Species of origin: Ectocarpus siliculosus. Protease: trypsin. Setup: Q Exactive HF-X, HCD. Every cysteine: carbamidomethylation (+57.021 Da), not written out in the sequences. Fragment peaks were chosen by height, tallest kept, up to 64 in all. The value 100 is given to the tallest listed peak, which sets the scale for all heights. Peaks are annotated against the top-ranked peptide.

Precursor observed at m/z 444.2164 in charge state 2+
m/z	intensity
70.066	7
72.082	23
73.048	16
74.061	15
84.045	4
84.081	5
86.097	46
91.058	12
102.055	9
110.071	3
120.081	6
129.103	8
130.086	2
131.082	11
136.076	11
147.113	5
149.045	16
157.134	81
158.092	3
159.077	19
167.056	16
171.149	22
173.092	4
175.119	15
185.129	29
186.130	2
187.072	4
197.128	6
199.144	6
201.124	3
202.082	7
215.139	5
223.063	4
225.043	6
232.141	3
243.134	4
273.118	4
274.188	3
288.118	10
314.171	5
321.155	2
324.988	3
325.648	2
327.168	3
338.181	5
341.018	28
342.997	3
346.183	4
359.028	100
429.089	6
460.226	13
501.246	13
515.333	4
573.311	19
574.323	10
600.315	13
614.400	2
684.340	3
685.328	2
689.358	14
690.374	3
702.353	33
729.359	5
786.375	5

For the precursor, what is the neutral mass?
The calculation (m/z − 1.00728) × 2 returns 886.418 Da.

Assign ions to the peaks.
imm V (72.082) | a1 (74.061) | imm E-H2O (84.045) | imm E (102.055) | a2 (131.082) | imm Y (136.076) | y1-NH3 (158.092) | b2 (159.077) | y1 (175.119) | b3 (288.118) | y2-NH3 (321.155) | y2 (338.181) | y3 (501.246) | y4 (600.315) | y5 (729.359) | y6 (786.375)

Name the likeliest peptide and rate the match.
TGEVYYR
Reliability: very high, 99%
Likely also present: AIELNNGR [z=2] - b2 (185.129) | y2 (232.141) | b3 (314.171) | y3 (346.183) | y4 (460.226) | y5 (573.311) | y6 (702.353)